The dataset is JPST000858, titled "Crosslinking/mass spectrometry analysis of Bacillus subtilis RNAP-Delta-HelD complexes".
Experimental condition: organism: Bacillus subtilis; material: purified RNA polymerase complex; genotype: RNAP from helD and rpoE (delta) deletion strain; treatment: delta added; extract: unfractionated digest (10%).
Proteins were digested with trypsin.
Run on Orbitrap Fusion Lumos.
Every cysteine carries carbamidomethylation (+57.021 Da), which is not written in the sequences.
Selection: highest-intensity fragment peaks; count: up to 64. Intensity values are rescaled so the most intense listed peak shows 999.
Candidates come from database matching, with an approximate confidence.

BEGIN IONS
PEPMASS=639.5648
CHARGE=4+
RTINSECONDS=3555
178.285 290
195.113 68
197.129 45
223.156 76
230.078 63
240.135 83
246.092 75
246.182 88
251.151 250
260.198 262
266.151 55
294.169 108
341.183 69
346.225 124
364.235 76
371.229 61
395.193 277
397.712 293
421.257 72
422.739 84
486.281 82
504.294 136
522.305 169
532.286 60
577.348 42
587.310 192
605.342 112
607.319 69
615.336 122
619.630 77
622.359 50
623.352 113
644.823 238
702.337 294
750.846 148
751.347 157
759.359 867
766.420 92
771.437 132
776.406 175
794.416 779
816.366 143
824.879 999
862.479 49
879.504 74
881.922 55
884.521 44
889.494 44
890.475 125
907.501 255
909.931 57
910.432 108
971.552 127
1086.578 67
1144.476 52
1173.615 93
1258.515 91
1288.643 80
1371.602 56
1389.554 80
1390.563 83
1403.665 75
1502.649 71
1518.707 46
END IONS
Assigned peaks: 260.20 [y2 +IK] | 615.34 [y5 +PEE] | 771.44 [y6 +R] | 884.52 [y7 +I] | 971.55 [y8 +S] | 486.28 [y8++] | 1086.58 [y9 +D] | 1173.62 [y10 +S] | 587.31 [y10++] | 1288.64 [y11 +D] | 644.82 [y11++] | 1403.67 [y12 +D] | 702.34 [y12++] | 759.36 [y13++ +N] | 824.88 [y14++ +M] | 909.93 [y16++ +GL] | 251.15 [b2 +HL] | 364.24 [b3 +L] | 421.26 [b4 +G] | 522.31 [b5 +T] | 623.35 [b6 +T] | 794.42 [b8 +NG] | 397.71 [b8++] | 907.50 [b9 +L] | 371.23 [y3-H2O] | 750.85 [y13-NH3++] | 816.37 [y14-NH3++] | 346.23 [b3-H2O] | 504.29 [b5-H2O] | 605.34 [b6-H2O] | 776.41 [b8-H2O] | 889.49 [b9-H2O] | 890.48 [b9-NH3] | 223.16 [a2] | 766.42 [a8] | 879.50 [a9] | 230.08 [internal ND] | 246.09 [internal MN] | 751.35 [y13-NH3++ isotope] | 910.43 [y16++ isotope]
Peptide: HLLGTTNGLMNDDSDSIRPEEIK
Certainty: likely, 75%
Could also be: HLLGTTNGLMNDDSDSLRPEEIK, long shot, 25%
I/L variants: identical fragment masses.
Observed mass: 2554.230 Da